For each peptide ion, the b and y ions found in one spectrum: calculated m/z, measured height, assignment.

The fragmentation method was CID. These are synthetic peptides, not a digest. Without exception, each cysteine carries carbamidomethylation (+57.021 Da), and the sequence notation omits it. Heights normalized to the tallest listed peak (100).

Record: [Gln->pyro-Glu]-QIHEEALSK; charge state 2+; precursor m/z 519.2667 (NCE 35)
• 234.145:19 y2
• 347.229:8 y3
• 362.182:46 b3
• 407.209:100 y7 2+
• 418.266:22 y4
• 446.214:3 b8 2+
• 463.751:6 y8 2+
• 491.225:27 b4
• 547.309:35 y5
• 620.267:26 b5
• 676.351:71 y6
• 691.305:50 b6
• 804.389:22 b7
• 813.410:4 y7
• 891.421:8 b8

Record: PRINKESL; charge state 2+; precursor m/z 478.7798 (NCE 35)
• 219.134:30 y2
• 254.161:18 b2
• 305.195:11 b5 2+
• 348.177:4 y3
• 352.203:6 y6 2+
• 367.245:7 b3
• 369.716:66 b6 2+
• 413.233:100 b7 2+
• 430.253:3 y7 2+
• 481.288:4 b4
• 590.314:2 y5
• 609.383:56 b5
• 703.398:9 y6
• 738.426:48 b6
• 825.458:1 b7

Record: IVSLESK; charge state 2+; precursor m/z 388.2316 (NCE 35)
• 213.160:31 b2
• 234.145:5 y2
• 300.192:1 b3
• 476.271:2 y4
• 542.318:2 b5
• 563.304:100 y5
• 662.372:5 y6